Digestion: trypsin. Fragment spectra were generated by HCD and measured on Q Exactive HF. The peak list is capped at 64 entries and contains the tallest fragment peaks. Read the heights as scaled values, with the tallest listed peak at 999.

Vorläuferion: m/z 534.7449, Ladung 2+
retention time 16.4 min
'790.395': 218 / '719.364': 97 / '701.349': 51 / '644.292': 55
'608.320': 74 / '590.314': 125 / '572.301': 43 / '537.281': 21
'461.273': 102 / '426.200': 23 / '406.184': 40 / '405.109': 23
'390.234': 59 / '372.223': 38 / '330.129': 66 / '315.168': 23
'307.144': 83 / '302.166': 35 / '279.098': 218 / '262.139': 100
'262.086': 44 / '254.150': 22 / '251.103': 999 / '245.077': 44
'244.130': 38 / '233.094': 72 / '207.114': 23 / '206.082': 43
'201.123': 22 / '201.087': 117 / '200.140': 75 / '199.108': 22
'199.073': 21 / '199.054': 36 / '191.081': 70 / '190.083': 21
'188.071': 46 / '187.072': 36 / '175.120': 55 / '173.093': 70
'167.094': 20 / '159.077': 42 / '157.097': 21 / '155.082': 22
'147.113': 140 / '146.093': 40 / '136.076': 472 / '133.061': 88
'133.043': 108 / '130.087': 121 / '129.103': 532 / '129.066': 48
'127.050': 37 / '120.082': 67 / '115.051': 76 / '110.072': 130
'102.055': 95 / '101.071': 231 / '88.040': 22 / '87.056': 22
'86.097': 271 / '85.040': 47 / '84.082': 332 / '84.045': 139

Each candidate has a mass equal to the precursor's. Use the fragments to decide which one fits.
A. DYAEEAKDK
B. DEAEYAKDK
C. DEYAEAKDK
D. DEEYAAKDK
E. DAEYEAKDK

DYAEEAKDK, labeled A. Counting the matched b and y ions gives 8 for A, 5 for B, 6 for C, 5 for D and 6 for E.

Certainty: firm, 99%
Peaks accounted for: E-H2O immonium 84.045; K-NH3 immonium 84.082; a1 88.040; E immonium 102.055; y1-H2O 129.103; y1-NH3 130.087; Y immonium 136.076; y1 147.113; internal-AE-CO 173.093; internal-AK 200.140; internal-AE 201.087; y2-H2O 244.130; a2 251.103; y2 262.139; b2 279.098; internal-AKD 315.168; internal-AEE 330.129; y3-H2O 372.223; y3 390.234; y4 461.273; y5-H2O 572.301; y5 590.314; y6-H2O 701.349; y6 719.364; y7 790.395